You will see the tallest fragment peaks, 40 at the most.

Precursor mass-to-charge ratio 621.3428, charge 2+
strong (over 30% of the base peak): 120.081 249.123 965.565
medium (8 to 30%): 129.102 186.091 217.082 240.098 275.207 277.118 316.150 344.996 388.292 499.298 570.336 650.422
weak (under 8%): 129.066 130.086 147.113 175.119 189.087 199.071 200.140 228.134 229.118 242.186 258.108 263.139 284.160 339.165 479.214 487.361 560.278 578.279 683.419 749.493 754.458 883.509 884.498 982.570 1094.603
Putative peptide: FESEVYVLKK
Estimated confidence: 99%
Modifications: none
Calculated monoisotopic mass: 1240.6703 Da
Intensity explained: 74%
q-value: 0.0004
Precursor neutral mass: 1240.671 Da
Order not fixed by the main ion series: S3-E4
What each peak is: 120.081 -> imm. F | 249.123 -> a2 | 965.565 -> y8 | 277.118 -> b2 | 129.102 -> y1-H2O | 275.207 -> y2 | 217.082 -> int(ES) | 650.422 -> y5 | 388.292 -> y3 | 316.150 -> int(SEV) | 479.214 -> int(SEVY) | 147.113 -> y1 | 242.186 -> int(LK) | 189.087 -> int(ES-CO) | 1094.603 -> y9 | 749.493 -> y6 | 487.361 -> y4 | 263.139 -> int(VY) | 229.118 -> int(EV) | 130.086 -> y1-NH3 | 199.071 -> int(ES-H2O)

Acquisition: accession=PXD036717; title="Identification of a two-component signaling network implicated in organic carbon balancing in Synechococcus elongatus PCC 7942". The material is from Synechococcus elongatus PCC 7942 = FACHB-805. Sample conditions: strain: PCC 7942; material: cells; genotype: sucrose export strain (CscB-SPS); extract: streptavidin-enriched biotinylated proteins; comparison: ManS-APEX2 bait versus parent strain without fusion. The peptides result from digestion with trypsin. Acquisition instrument: Q Exactive. Charge deconvolution was applied to those fragments whose charge was readable.